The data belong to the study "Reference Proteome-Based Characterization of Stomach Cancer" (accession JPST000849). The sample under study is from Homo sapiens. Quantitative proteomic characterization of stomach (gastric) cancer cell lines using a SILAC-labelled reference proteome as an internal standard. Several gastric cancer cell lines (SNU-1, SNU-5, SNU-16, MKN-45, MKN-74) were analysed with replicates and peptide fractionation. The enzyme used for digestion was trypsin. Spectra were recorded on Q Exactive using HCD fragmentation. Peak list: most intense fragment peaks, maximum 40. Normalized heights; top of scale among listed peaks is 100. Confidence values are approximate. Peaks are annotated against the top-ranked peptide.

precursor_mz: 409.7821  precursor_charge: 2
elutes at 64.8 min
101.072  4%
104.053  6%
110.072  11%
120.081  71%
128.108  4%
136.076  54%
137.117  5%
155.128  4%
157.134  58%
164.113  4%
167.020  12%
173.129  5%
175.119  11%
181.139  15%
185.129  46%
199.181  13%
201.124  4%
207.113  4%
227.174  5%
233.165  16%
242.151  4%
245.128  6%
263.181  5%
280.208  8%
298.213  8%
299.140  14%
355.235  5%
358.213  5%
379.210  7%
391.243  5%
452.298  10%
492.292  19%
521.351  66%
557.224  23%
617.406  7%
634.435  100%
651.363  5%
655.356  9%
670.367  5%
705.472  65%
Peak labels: 181.139 [y1 +R(+6)], 280.208 [y2 +V], 521.351 [y4 +LQ], 634.435 [y5 +L], 705.472 [y6 +A], 185.129 [b2 +LA], 298.213 [b3 +L], 164.113 [y1-NH3], 263.181 [y2-NH3], 391.243 [y3-NH3], 617.406 [y5-NH3], 157.134 [a2], 199.181 [internal-LL-CO], 227.174 [internal-LL], 242.151 [internal-LQ], 355.235 [internal-LLQ], 101.072 [imm(Q)]
Proposed sequence: LALLQVR(+6)
Estimated confidence: 0.99
Calculated mass: 817.5481 Da; Mass error: +1.9 ppm; Share of listed intensity explained: 57%; Measured neutral mass: 817.550 Da; Residues whose order the peaks leave open: L4-Q5